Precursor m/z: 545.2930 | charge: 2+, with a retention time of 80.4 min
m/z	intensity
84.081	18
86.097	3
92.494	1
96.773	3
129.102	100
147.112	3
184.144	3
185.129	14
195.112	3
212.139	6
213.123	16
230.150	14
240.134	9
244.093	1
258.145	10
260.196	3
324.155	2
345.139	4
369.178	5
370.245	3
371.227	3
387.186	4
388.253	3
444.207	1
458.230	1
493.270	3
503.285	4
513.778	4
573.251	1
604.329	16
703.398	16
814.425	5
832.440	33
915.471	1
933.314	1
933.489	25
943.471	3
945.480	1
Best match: [Carbamidomethyl]-VTEVTDQLK, medium
Measured neutral mass: 1088.571 Da
Interpreted peaks: 84.08 = K-NH3 immonium, 86.10 = L/I immonium, 129.10 = a1, 147.11 = y1, 230.15 = a2, 240.13 = b2-H2O, 244.09 = internal-DQ, 258.15 = b2, 260.20 = y2, 345.14 = internal-TDQ, 369.18 = b3-H2O, 370.25 = y3-H2O, 371.23 = y3-NH3, 387.19 = b3, 388.25 = y3, 444.21 = internal-VTDQ, 503.29 = y4, 604.33 = y5, 703.40 = y6, 814.43 = y7-H2O, 832.44 = y7, 915.47 = y8-H2O, 933.49 = y8, 943.47 = b8

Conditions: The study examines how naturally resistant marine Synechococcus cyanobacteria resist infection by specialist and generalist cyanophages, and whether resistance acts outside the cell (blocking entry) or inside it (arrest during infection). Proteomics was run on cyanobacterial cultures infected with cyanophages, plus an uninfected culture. The sample: organism: Synechococcus; treatment: cyanophage infection. enzyme=trypsin. The mass spectrometer used was Q Exactive, with HCD as the fragmentation method.